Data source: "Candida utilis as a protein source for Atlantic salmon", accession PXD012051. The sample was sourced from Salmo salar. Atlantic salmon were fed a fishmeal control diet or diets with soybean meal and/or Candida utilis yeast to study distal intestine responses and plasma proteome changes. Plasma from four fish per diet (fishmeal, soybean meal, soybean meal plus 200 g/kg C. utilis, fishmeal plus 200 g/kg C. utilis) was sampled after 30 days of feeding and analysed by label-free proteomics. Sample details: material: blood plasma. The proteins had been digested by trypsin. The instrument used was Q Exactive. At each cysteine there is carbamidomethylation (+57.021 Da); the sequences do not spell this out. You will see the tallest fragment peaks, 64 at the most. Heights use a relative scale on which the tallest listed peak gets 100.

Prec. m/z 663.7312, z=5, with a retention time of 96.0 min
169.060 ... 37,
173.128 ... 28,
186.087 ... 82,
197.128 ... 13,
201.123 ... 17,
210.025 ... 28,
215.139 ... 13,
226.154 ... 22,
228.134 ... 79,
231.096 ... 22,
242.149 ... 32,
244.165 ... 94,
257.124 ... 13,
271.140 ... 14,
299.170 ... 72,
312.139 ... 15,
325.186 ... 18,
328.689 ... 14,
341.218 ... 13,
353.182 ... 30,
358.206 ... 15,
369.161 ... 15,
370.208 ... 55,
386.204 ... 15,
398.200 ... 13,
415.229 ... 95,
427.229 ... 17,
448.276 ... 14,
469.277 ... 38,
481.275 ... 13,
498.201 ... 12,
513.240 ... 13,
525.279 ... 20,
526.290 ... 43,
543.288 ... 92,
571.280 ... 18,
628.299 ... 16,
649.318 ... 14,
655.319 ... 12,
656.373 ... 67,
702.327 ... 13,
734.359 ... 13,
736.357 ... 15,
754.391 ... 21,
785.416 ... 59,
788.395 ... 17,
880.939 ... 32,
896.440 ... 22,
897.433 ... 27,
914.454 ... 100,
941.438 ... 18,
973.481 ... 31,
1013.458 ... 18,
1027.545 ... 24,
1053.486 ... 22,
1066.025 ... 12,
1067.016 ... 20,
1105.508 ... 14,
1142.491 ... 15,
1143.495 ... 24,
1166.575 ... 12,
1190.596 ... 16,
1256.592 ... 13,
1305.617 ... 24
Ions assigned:
  244.165 y2
  358.206 y3
  415.229 y4
  543.288 y5
  656.373 y6
  328.689 y6^2
  785.416 y7
  914.454 y8
  1027.545 y9
  1190.596 y10
  1305.617 y11
  788.395 y14^2
  880.939 y16^2
  973.481 y18^2
  649.318 y18^3
  1066.025 y20^2
  228.134 b2
  299.170 b3
  370.208 b4
  469.277 b5
  526.290 b6
  754.391 b8
  226.154 y2-H2O
  398.200 y4-NH3
  896.440 y8-H2O
  897.433 y8-NH3
  353.182 b4-NH3
  1053.486 b11-H2O
  1166.575 b12-H2O
  1256.592 b25-H2O^2
  173.128 internal SL-CO
  186.087 internal GQ
  201.123 internal SL
  231.096 internal TE
  242.149 internal LQ
  257.124 internal GQA
  271.140 internal QAA
  325.186 internal AVGP
  386.204 internal SLGQ
Assignment: VQAAVGPMTESLGQGQGQAAKDYIEELQGNPK
Est. probability: 99%
Modifications: none; Calculated monoisotopic mass: 3313.6249 Da; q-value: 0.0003; Species: Salmo salar